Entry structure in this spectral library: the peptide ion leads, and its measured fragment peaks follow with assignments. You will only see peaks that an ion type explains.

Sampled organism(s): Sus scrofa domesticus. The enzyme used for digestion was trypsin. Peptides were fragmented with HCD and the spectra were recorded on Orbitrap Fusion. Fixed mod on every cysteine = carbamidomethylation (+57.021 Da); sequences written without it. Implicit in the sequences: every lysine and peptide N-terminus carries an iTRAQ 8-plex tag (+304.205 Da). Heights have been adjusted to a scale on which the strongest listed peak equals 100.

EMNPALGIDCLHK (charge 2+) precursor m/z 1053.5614
110.071  32 = imm H
406.251  9 = a(1)
434.250  100 = b(1)
451.314  71 = y(1)
537.287  13 = a(2)
565.291  29 = b(2)
588.373  27 = y(2)
679.334  78 = b(3)
847.423  15 = b(5)
861.485  24 = y(4)
943.482  11 = b(6)-NH3
960.516  22 = b(6)
976.492  13 = y(5)
1017.515  15 = b(7)
1113.594  9 = b(8)-NH3
1146.605  9 = y(7)
1245.642  11 = b(9)
1246.637  12 = b(9)+i
1427.781  20 = y(10)
Match confidence: secure

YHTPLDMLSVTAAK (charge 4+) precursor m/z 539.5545
110.072  6 = imm H
136.076  3 = imm Y
143.082  2 = int(AA)
145.097  12 = int(TA-CO)
173.092  8 = int(TA)
173.128  2 = int(LS-CO)
183.113  5 = int(LS-H2O)
183.150  5 = int(PL-CO)
201.124  3 = int(LS)
211.145  2 = int(PL)
261.678  3 = y(2)^2
270.145  7 = int(SVT-H2O)
288.154  2 = int(SVT)
303.168  7 = b(2)^2
326.171  22 = int(PLD)
344.688  2 = b(3)-H2O^2
353.693  12 = b(3)^2
393.213  2 = b(4)-H2O^2
427.218  4 = int(TPLD)
440.278  4 = a(1)
449.757  4 = b(5)-H2O^2
451.314  45 = y(1)
458.762  6 = b(5)^2
468.271  17 = b(1)
507.270  38 = b(6)-H2O^2
516.275  100 = b(6)^2
522.351  39 = y(2)
572.790  8 = b(7)-H2O^2
577.335  4 = a(2)
581.795  26 = b(7)^2
593.389  17 = y(3)
605.331  13 = b(2)
629.331  3 = b(8)-H2O^2
638.333  5 = b(8)^2
672.848  18 = b(9)-H2O^2
678.387  2 = a(3)
681.852  4 = b(9)^2
688.368  6 = b(3)-H2O
694.436  10 = y(4)
706.378  17 = b(3)
1013.532  2 = b(6)-H2O
1031.543  8 = b(6)
1162.584  4 = b(7)
Match confidence: secure